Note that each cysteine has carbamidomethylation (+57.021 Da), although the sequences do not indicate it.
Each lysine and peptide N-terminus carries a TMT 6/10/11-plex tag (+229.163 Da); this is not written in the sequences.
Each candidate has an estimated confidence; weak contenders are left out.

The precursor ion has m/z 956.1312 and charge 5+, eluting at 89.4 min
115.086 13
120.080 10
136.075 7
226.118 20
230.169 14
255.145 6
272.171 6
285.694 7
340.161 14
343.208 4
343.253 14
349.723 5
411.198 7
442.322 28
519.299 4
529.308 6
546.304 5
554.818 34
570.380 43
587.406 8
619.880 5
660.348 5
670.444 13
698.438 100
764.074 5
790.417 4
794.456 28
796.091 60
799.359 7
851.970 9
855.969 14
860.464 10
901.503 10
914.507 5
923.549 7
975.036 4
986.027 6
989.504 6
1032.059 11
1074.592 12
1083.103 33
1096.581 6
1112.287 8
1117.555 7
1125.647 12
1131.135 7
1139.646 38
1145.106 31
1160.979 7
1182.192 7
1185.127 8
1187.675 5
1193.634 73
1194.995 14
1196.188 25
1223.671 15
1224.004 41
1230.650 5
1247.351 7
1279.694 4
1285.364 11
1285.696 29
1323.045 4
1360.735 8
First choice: LVQQPQNASTFINRPALGILPPENFVDKLQESLMSVAPR
Confidence: 0.99
PTMs: only the fixed ones
Error: -0.1 ppm
Share of listed intensity explained: 81%
Bonds covered: 26 of 38
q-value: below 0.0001
Protein match: 4-aminobutyrate aminotransferase, mitochondrial (Abat, P61922)
Taxon: Mus musculus
Precursor neutral mass: 4775.620 Da
Order taken from the database: P5-Q6, S9-T10, F11-G18, S32-L33, S35-V36, P38-R39
Peaks accounted for: 272.171 = y2, 343.208 = y3, 529.308 = y5, 660.348 = y6, 860.464 = y8, 989.504 = y9, 1117.555 = y10, 1230.650 = y11, 794.456 = y12²⁺, 851.970 = y13²⁺, 901.503 = y14²⁺, 975.036 = y15²⁺, 1032.059 = y16²⁺, 1096.581 = y17²⁺, 1145.106 = y18²⁺, 1193.634 = y19²⁺, 796.091 = y19³⁺, 1160.979 = y29³⁺, 1223.671 = y31³⁺, 1247.351 = y32³⁺, 1285.364 = y33³⁺, 343.253 = b1, 442.322 = b2, 570.380 = b3, 698.438 = b4, 923.549 = b6, 1083.103 = b18²⁺, 1139.646 = b19²⁺, 1196.188 = b20²⁺, 255.145 = y2-NH3, 1185.127 = y19-NH3²⁺, 1074.592 = b18-NH3²⁺, 1131.135 = b19-NH3²⁺, 1187.675 = b20-NH3²⁺, 670.444 = a4, 226.118 = internal QP, 340.161 = internal PQN, 411.198 = internal PQNA, 120.080 = Imm-F, 230.169 = intact tag, 1224.004 = y31³⁺ iso1, 1285.696 = y33³⁺ iso1

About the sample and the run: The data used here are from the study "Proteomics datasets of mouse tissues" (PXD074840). Organism: Mus musculus. Experimental condition: strain: C57BL/6N; sex: male and female mixed in TMT set. Digestion enzyme: trypsin. Which instrument and fragmentation? Orbitrap Exploris 240 and HCD.